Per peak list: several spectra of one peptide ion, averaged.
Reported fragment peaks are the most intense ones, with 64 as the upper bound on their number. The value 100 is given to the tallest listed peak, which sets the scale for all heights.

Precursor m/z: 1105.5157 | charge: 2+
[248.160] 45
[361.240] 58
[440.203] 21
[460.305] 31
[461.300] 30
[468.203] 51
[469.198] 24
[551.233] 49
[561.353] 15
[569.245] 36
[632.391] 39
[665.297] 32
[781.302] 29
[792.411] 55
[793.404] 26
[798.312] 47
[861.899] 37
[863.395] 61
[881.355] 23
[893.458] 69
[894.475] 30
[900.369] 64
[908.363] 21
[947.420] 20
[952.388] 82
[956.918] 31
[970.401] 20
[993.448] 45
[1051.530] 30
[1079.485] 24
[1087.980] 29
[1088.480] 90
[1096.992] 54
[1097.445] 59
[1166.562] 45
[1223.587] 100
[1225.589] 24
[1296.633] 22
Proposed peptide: QVAN(deam)ATNDTAGDGTTC(cam)ATVLTK
Assignment confidence: fairly confident
Other possibilities: n/a
PTMs: deamidation on N4 and carbamidomethylation on C16
Intensity explained: 55%
Backbone bonds with an ion: 11 of 21
Order taken from the database: Q1-A5, T6-A10, G13-T14, T21-K22
Annotation:
m/z 248.16: y2
m/z 361.24: y3
m/z 460.31: y4
m/z 468.20: b5-NH3
m/z 469.20: b5-NH3 isotope
m/z 561.35: y5
m/z 569.25: b6-NH3
m/z 632.39: y6
m/z 792.41: y7
m/z 793.40: y7 isotope
m/z 798.31: b8-NH3
m/z 863.40: y17++
m/z 893.46: y8
m/z 894.48: y8 isotope
m/z 947.42: y19-H2O++
m/z 970.40: b10-NH3
m/z 1051.53: y10
m/z 1096.99: precursor-NH3++
m/z 1166.56: y11
m/z 1223.59: y12

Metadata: Origin (species): Zea mays. Precursors were fragmented using CID.